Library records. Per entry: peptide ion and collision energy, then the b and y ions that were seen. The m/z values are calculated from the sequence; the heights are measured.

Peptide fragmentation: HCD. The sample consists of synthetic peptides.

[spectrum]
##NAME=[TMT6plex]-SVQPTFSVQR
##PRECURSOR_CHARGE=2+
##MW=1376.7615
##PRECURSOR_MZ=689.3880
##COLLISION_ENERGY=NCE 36
MZ	I	ion
175.1190	82	y1+
303.1775	6	y2+
317.2022	49	b1+
402.2459	7	y3+
416.2707	52	b2+
489.2780	10	y4+
544.3292	100	b3+
636.3464	6	y5+
737.3940	7	y6+
742.4297	27	b5+
834.4468	80	y7+
889.4981	21	b6+
962.5054	25	y8+
976.5301	27	b7+
1061.5739	23	y9+
1075.5985	11	b8+

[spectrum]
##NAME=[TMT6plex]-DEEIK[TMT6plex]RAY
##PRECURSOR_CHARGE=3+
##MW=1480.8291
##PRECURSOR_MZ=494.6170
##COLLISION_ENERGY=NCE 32
MZ	I	ion
182.0812	20	y1+
253.1183	13	y2+
345.1971	50	b1+
474.2397	41	b2+
504.8056	26	y6++
537.3158	63	b5++
569.3269	72	y7++
603.2823	100	b3+
716.3664	14	b4+

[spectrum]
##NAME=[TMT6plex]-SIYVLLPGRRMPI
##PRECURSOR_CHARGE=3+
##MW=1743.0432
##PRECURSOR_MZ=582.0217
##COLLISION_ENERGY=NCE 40
MZ	I	ion
229.1547	17	y2+
317.2022	11	b1+
360.1952	2	y3+
413.7394	12	y7++
430.2863	34	b2+
470.2815	4	y8++
516.2963	6	y4+
526.8235	2	y9++
593.3496	82	b3+
614.8844	3	b9++
657.8894	8	y11++
692.4180	100	b4+
692.9349	1	b10++
714.4314	5	y12++
729.4188	2	y6+
758.4552	7	b11++
805.5021	44	b5+
826.4716	17	y7+
918.5862	4	b6+
939.5557	3	y8+
1052.6398	2	y9+

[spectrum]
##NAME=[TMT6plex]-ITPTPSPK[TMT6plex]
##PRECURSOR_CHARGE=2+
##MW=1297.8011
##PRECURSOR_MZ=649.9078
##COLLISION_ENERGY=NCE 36
MZ	I	ion
329.2103	4	y4++
343.2543	88	b1+
376.2757	13	y1+
444.3019	83	b2+
473.3285	91	y2+
478.7843	4	y7++
560.3605	6	y3+
642.4024	20	b4+
657.4133	100	y4+
758.4610	14	y5+
826.4872	17	b6+
855.5137	87	y6+
956.5614	48	y7+

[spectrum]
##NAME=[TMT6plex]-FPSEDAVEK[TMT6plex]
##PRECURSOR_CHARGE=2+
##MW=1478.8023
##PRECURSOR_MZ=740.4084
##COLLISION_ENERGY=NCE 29
MZ	I	ion
376.2757	22	y1+
377.2386	96	b1+
505.3183	12	y2+
552.2927	15	y8++
561.3234	1	b3+
604.3867	6	y3+
675.4238	43	y4+
690.3660	8	b4+
790.4508	11	y5+
805.3929	42	b5+
876.4301	4	b6+
919.4934	1	y6+
975.4985	5	b7+
1006.5255	4	y7+
1103.5781	100	y8+

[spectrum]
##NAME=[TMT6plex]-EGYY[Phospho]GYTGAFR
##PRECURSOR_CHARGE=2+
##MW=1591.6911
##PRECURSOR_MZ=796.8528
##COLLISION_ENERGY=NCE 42
MZ	I	ion
175.1190	100	y1+
322.1874	19	y2+
359.2128	58	b1+
393.2245	12	y3+
416.2343	31	b2+
450.2459	27	y4+
551.2936	41	y5+
579.2976	39	b3+
714.3569	8	y6+
771.3784	13	y7+
822.3273	16	b4+
879.3487	30	b5+
1014.4081	16	y8+
1042.4120	9	b6+
1177.4714	3	y9+
1200.4812	6	b8+
1234.4929	10	y10+
1271.5183	2	b9+
1418.5867	5	b10+

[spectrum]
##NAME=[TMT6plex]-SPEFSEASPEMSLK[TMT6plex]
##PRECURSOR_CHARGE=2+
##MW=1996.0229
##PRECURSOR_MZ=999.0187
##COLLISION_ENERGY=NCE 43
MZ	I	ion
317.2022	100	b1+
376.2757	77	y1+
414.2550	2	b2+
489.3598	30	y2+
543.2976	48	b3+
576.3918	31	y3+
690.3660	23	b4+
707.4323	26	y4+
777.3980	20	b5+
836.4749	5	y5+
906.4406	34	b6+
933.5276	40	y6+
977.4777	17	b7+
1020.5597	12	y7+
1064.5098	12	b8+
1091.5968	7	y8+
1220.6394	3	y9+
1290.6051	5	b10+
1307.6714	5	y10+
1680.8352	2	y13+

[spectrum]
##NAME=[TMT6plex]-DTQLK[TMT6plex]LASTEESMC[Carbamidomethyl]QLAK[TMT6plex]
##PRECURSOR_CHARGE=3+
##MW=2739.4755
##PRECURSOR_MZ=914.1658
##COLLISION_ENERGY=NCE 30
MZ	I	ion
345.1971	64	b1+
376.2757	100	y1+
447.3128	47	y2+
522.8263	28	b5++
560.3969	26	y3+
574.3034	12	b3+
579.3683	32	b6++
614.8869	44	b7++
658.4030	16	b8++
688.4555	19	y4+
708.9268	12	b9++
773.4481	29	b10++
837.9694	33	b11++
848.4861	28	y5+
881.4854	50	b12++
947.0056	20	b13++
979.5266	11	y6+
1027.0210	16	b14++
1066.5586	15	y7+
1091.0502	16	b15++
1147.5923	9	b16++
1183.1108	13	b17++